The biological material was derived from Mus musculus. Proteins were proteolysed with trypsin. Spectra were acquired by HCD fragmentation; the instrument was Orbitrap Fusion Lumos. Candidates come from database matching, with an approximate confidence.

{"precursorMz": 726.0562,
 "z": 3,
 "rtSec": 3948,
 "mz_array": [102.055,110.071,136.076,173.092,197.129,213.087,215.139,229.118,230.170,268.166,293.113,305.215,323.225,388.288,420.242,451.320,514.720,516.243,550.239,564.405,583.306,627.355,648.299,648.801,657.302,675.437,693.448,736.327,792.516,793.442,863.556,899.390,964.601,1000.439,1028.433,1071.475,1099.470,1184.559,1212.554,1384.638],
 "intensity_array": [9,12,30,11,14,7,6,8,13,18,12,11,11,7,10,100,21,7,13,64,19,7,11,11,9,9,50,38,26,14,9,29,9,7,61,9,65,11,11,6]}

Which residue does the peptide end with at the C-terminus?
Lysine, i.e. K.

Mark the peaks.
ion	m/z
y1 +K[+304.2071]	451.32
y2 +L	564.41
y3 +E	693.45
y4 +V	792.52
y5 +A	863.56
y6 +T	964.60
b4	516.24
b6 +GY	736.33
b7 +Y	899.39
b8 +E	1028.43
b8^2	514.72
b9 +A	1099.47
b9^2	550.24
b10 +I	1212.55
b11^2 +T	657.30
b12 +A	1384.64
y3-H2O	675.44
y11-H2O^2	793.44
b11-H2O^2	648.30
a8	1000.44
a9	1071.48
a10	1184.56
int(TA)	173.09
int(IT-H2O)	197.13
int(IT)	215.14
int(VE)	229.12
int(YE)	293.11
imm(E)	102.06
imm(Y)	136.08
cleaved tag	305.22
b11-H2O^2 iso1	648.80

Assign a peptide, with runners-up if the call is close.
RTEEGYYEAITAVELK[+304.2071]
Probability correct: 0.99